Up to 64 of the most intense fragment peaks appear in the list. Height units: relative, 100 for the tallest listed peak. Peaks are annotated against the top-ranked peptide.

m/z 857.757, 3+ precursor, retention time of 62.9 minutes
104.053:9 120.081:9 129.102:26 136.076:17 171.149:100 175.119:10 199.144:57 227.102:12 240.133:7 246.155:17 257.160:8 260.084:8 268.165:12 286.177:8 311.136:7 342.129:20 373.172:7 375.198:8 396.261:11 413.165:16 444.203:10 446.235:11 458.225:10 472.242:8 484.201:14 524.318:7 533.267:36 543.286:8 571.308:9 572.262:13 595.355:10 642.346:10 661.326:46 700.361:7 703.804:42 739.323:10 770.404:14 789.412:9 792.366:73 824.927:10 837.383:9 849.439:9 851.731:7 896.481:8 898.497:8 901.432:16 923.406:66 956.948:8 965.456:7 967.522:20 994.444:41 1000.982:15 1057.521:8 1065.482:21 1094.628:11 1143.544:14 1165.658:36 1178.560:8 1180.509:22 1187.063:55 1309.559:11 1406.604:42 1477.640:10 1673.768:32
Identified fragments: imm M = 104.053, a2 = 171.149, y1 = 175.119, b2 = 199.144, internal-PE = 227.102, y2 = 246.155, internal-QK = 257.160, b3-H2O = 268.165, b3 = 286.177, internal-PED = 342.129, internal-SGDL = 373.172, y3 = 375.198, internal-KPVA = 396.261, internal-APED = 413.165, y4 = 446.235, b5 = 458.225, internal-PEDAA = 484.201, y5 = 533.267, b6 = 571.308, b7 = 642.346, y6 = 661.326, y13^2+ = 703.804, y14^2+ = 739.323, b8 = 770.404, b16^2+ = 789.412, y7 = 792.366, b17^2+ = 824.927, y16^2+ = 837.383, b9 = 898.497, y17^2+ = 901.432, y8 = 923.406, y18-NH3^2+ = 956.948, y18^2+ = 965.456, y9 = 994.444, y19^2+ = 1000.982, y20^2+ = 1057.521, y10 = 1065.482, b11 = 1094.628, y22^2+ = 1143.544, b12 = 1165.658, y11 = 1180.509, y23^2+ = 1187.063, y12 = 1309.559, y13 = 1406.604, y14 = 1477.640, y16 = 1673.768
Candidate sequences:
1. VVSGDLAQKPVAPEDAAMMQSAEAR | 99%
PTMs: none; Formula: C107H179N31O38S2; Theoretical neutral mass: 2570.2469 Da; Intensity explained: 84%; Bond coverage: 21 of 24; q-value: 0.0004; Neutral mass: 2570.249 Da; Specificity: one end was not made by the enzyme; Residues the ladder does not order: G4-D5, P10-V11

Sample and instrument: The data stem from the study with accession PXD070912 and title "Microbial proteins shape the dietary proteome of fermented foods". Conditions of this sample: material: tempeh; extract: SDS lysate, S-Trap tryptic peptides. Enzymatic digestion was performed using trypsin. Instrument and fragmentation method: Orbitrap Exploris 480, HCD.